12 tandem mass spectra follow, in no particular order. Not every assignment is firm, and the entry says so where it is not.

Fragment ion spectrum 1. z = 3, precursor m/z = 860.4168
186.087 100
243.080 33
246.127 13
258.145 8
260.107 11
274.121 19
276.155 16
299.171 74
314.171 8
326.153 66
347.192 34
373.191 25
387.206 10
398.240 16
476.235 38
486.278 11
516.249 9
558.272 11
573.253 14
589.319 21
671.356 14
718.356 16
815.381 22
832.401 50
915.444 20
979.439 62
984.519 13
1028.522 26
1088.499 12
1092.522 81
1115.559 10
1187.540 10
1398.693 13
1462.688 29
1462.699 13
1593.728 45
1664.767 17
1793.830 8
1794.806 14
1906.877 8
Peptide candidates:
1. LEKNDISSVENQNRQSSC(cam)LVEK with an M+2 precursor [very weak]
2. LEKNDISSVENQN(deam)RQSSC(cam)LVEK with an M+1 precursor [very weak]
3. LEKN(deam)DISSVENQNRQSSC(cam)LVEK with an M+1 precursor [very weak]
4. LEKNDISSVEN(deam)QNRQSSC(cam)LVEK with an M+1 precursor [very weak]
The extra dalton could be deamidation or an isotope peak.
Precursor neutral mass: 2578.229 Da (M+2 peak)
Fragment ions for the leading candidate: 276.155 y(2), 1462.699 y(12), 1115.559 b(10), 558.272 b(10)^2, 258.145 y(2)-H2O, 718.356 y(6)-NH3

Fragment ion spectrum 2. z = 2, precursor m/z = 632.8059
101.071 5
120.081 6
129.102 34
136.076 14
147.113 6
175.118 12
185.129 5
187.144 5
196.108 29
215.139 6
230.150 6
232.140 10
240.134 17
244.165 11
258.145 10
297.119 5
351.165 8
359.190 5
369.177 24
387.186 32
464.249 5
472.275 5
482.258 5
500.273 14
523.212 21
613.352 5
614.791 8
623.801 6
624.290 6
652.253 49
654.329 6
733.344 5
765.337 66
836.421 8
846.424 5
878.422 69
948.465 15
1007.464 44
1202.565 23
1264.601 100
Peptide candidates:
1. (fo)-TKELLEC(cam)MGR [strong]
2. T(fo)KELLEC(cam)MGR [very weak]
These differ only in where the modification sits.
Modifications: formylation on the N-terminus and carbamidomethylation on C7
Backbone bonds with an ion: 7 of 9
Precursor neutral mass: 1263.597 Da
Fragment ions for the leading candidate: 175.118 y(1), 232.140 y(2), 523.212 y(4), 652.253 y(5), 765.337 y(6), 878.422 y(7), 1007.464 y(8), 258.145 b(2), 387.186 b(3), 500.273 b(4), 613.352 b(5), 240.134 b(2)-H2O, 369.177 b(3)-H2O, 482.258 b(4)-H2O, 230.150 a(2), 359.190 a(3), 472.275 a(4), 623.801 precursor-H2O^2, 624.290 precursor-NH3^2, 1264.601 precursor

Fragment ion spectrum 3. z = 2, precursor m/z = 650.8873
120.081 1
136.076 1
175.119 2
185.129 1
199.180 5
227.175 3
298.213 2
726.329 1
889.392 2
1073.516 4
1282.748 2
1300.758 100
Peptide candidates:
1. LLAERAVSKSAR [very weak]
2. (fo)-RLIESSIVSIR [very weak]
3. RLIES(fo)SIVSIR [very weak]
4. RLIESSIVS(fo)IR [very weak]
Precursor neutral mass: 1299.760 Da
Fragment ions for the leading candidate: 175.119 y(1), 227.175 b(2), 298.213 b(3), 199.180 a(2)

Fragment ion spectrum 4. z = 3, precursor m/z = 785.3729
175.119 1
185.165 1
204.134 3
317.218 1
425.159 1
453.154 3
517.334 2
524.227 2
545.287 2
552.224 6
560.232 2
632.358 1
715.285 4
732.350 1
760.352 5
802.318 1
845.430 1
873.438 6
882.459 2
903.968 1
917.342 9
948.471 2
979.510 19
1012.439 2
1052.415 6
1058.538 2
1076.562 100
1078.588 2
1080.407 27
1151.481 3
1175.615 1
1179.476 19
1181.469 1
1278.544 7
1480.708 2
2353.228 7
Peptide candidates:
1. MD(-h2o)SHVYSDYVVPPSYDSLLGK [moderate]
2. MDS(-h2o)HVYSDYVVPPSYDSLLGK [very weak]
These differ only in where the modification sits.
Precursor neutral mass: 2353.097 Da
Fragment ions for the leading candidate: 204.134 y(2), 317.218 y(3), 517.334 y(5), 632.358 y(6), 882.459 y(8), 979.510 y(9), 1076.562 y(10), 453.154 b(4), 552.224 b(5), 715.285 b(6), 802.318 b(7), 917.342 b(8), 1080.407 b(9), 1179.476 b(10), 1278.544 b(11), 425.159 a(4), 524.227 a(5), 1052.415 a(9), 1151.481 a(10), 560.232 int. PPSYD

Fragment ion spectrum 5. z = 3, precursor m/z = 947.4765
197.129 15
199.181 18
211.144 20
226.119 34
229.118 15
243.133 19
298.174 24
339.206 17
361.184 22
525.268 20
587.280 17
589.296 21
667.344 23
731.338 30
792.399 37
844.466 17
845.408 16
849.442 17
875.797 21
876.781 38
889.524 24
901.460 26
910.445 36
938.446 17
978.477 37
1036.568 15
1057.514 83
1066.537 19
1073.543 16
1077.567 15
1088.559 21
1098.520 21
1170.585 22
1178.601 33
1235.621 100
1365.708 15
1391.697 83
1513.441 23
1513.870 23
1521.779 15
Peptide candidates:
1. AM(ox)GDAAVAAAASIGYIGVGTVEFLLDE(cam)R [very weak]
Precursor neutral mass: 2839.408 Da
Fragment ions: 361.184 y(2), 589.296 y(4), 849.442 y(6), 978.477 y(7), 1077.567 y(8), 1178.601 y(9), 1235.621 y(10), 1391.697 y(12), 1098.520 b(13)-H2O

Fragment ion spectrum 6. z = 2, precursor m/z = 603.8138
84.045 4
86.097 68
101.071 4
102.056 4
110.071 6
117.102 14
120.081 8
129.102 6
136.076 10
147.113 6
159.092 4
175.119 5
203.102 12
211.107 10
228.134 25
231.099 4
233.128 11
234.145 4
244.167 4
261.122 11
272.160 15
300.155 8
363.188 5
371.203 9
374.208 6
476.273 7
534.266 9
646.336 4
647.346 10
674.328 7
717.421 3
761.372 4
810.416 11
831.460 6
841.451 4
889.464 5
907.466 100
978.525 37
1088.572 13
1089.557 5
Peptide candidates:
1. (fo)-TGLPYIYHSK [moderate]
2. T(fo)GLPYIYHSK [very weak]
These differ only in where the modification sits.
Precursor neutral mass: 1205.613 Da
Fragment ions for the leading candidate: 147.113 y(1), 234.145 y(2), 371.203 y(3), 534.266 y(4), 647.346 y(5), 810.416 y(6), 907.466 y(7), 300.155 b(3), 129.102 y(1)-H2O, 889.464 y(7)-H2O, 102.056 a(1), 272.160 a(3), 233.128 int. PY-CO, 261.122 int. PY, 374.208 int. LPY, 674.328 int. PYIYH, 86.097 Imm-L/I, 110.071 Imm-H, 136.076 Imm-Y

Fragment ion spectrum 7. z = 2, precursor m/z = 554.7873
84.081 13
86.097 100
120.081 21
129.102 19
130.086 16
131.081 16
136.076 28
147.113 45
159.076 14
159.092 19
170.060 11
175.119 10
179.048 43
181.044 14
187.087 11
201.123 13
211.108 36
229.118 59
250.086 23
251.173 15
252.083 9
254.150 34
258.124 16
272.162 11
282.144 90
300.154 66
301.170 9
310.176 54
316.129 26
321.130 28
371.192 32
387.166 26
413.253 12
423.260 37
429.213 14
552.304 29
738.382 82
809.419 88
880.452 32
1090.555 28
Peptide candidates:
1. (fo)-LSAAWELYK [strong]
Modifications: formylation on the N-terminus
Backbone bonds with an ion: 7 of 8
Precursor neutral mass: 1107.560 Da
Fragment ions: 147.113 y(1), 310.176 y(2), 423.260 y(3), 552.304 y(4), 738.382 y(5), 809.419 y(6), 880.452 y(7), 229.118 b(2), 300.154 b(3), 371.192 b(4), 129.102 y(1)-H2O, 130.086 y(1)-NH3, 211.108 b(2)-H2O, 282.144 b(3)-H2O, 201.123 a(2), 272.162 a(3), 131.081 int. SA-CO, 159.076 int. SA, 258.124 int. AW, 316.129 int. WE, 387.166 int. AWE, 429.213 int. WEL, 84.081 Imm-K-NH3, 86.097 Imm-L/I, 136.076 Imm-Y, 159.092 Imm-W

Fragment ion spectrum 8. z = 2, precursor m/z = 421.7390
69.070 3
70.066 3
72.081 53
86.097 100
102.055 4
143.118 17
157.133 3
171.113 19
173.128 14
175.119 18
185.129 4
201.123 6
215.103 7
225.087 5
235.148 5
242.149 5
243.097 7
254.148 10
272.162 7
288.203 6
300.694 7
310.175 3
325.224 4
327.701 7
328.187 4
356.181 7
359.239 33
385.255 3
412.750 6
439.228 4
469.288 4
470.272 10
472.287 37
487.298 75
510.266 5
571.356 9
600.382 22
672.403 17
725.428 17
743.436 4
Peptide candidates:
1. (fo)-DVIQALR [strong]
Modifications: formylation on the N-terminus
Backbone bonds with an ion: 5 of 6
Precursor neutral mass: 841.463 Da
Fragment ions: 175.119 y(1), 288.203 y(2), 359.239 y(3), 487.298 y(4), 600.382 y(5), 300.694 y(5)^2, 243.097 b(2), 356.181 b(3), 469.288 y(4)-H2O, 470.272 y(4)-NH3, 225.087 b(2)-H2O, 215.103 a(2), 328.187 a(3), 157.133 int. AL-CO, 185.129 int. AL, 242.149 int. IQ, 72.081 Imm-V, 86.097 Imm-L/I

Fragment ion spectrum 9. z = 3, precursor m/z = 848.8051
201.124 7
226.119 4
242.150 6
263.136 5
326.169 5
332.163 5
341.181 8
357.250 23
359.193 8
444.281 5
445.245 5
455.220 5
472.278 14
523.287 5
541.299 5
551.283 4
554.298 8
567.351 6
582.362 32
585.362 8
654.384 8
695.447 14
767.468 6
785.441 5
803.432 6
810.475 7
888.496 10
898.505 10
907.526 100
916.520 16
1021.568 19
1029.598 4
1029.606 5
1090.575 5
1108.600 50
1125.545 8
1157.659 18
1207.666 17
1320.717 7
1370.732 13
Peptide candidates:
1. ISGTLLSLM(ox)IQYVSNPDLPQPLK with an M+1 precursor [strong]
Modifications: oxidation on M9
Backbone bonds with an ion: 13 of 22
Precursor neutral mass: 2543.393 Da (M+1 peak)
Fragment ions: 357.250 y(3), 582.362 y(5), 695.447 y(6), 810.475 y(7), 907.526 y(8), 1021.568 y(9), 1108.600 y(10), 1207.666 y(11), 1370.732 y(12), 201.124 b(2), 359.193 b(4), 472.278 b(5), 585.362 b(6), 341.181 b(4)-H2O, 567.351 b(6)-H2O, 654.384 b(7)-H2O, 767.468 b(8)-H2O, 444.281 a(5), 226.119 int. PQ, 242.150 int. IQ, 326.169 int. PDL, 551.283 int. PDLPQ

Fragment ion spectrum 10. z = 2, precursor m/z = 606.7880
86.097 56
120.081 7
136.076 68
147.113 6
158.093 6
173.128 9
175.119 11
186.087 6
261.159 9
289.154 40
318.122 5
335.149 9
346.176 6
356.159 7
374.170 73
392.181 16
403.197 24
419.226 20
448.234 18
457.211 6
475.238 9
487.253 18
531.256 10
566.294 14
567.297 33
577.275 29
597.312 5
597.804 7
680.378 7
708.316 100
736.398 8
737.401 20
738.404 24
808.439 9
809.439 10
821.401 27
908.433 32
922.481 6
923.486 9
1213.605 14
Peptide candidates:
1. (fo)-LYSIMEIC(cam)R [strong]
Modifications: formylation on the N-terminus and carbamidomethylation on C8
Backbone bonds with an ion: 7 of 8
Precursor neutral mass: 1211.561 Da
Fragment ions: 175.119 y(1), 335.149 y(2), 448.234 y(3), 577.275 y(4), 708.316 y(5), 821.401 y(6), 908.433 y(7), 392.181 b(3), 158.093 y(1)-NH3, 318.122 y(2)-NH3, 374.170 b(3)-H2O, 487.253 b(4)-H2O, 86.097 Imm-L/I, 136.076 Imm-Y

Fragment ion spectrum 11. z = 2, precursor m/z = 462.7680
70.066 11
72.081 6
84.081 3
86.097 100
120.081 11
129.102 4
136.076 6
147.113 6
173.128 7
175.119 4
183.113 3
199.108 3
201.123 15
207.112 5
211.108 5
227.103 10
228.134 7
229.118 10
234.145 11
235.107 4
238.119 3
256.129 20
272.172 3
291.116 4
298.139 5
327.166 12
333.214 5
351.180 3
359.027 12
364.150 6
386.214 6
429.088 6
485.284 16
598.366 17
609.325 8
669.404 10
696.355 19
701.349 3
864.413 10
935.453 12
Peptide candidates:
1. (fo)-NIALVNPR [weak]
2. (fo)-NLALVNPR [weak]
Mass alone cannot separate the I and L versions.
Precursor neutral mass: 923.521 Da
Fragment ions for the leading candidate: 175.119 y(1), 272.172 y(2), 386.214 y(3), 485.284 y(4), 598.366 y(5), 669.404 y(6), 256.129 b(2), 327.166 b(3), 238.119 b(2)-H2O, 228.134 a(2), 70.066 Imm-P, 72.081 Imm-V, 86.097 Imm-L/I

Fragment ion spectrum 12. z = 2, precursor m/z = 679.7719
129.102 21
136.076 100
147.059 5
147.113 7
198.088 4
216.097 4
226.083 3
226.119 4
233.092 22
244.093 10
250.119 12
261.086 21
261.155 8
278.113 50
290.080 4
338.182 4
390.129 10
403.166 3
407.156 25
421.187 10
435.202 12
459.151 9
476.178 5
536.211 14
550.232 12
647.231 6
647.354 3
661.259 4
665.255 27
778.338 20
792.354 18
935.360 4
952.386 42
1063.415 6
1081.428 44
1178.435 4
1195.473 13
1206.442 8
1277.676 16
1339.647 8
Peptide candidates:
1. YNEC(pam)IEDC(cam)NK [strong]
Modifications: propionamide on C4 and carbamidomethylation on C8
Backbone bonds with an ion: 9 of 9
Precursor neutral mass: 1357.529 Da
Fragment ions: 147.113 y(1), 261.155 y(2), 421.187 y(3), 536.211 y(4), 665.255 y(5), 778.338 y(6), 952.386 y(7), 1081.428 y(8), 1195.473 y(9), 278.113 b(2), 407.156 b(3), 129.102 y(1)-H2O, 935.360 y(7)-NH3, 1063.415 y(8)-H2O, 1178.435 y(9)-NH3, 261.086 b(2)-NH3, 390.129 b(3)-NH3, 250.119 a(2), 216.097 int. NE-CO, 226.083 int. NE-H2O, 244.093 int. NE, 136.076 Imm-Y

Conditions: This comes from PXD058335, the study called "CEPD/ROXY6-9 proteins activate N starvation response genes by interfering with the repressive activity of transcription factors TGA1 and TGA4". The sample analysed here came from Arabidopsis thaliana. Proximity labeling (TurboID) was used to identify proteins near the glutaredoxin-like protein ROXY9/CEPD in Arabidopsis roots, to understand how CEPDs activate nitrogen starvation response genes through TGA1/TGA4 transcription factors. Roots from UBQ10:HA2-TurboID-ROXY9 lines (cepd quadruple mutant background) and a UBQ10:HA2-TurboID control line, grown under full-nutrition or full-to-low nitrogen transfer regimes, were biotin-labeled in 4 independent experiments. Cleaved with trypsin. These spectra were measured on Q Exactive HF. Multiply charged fragments may be listed at their singly charged m/z, since the data were charge-deconvoluted.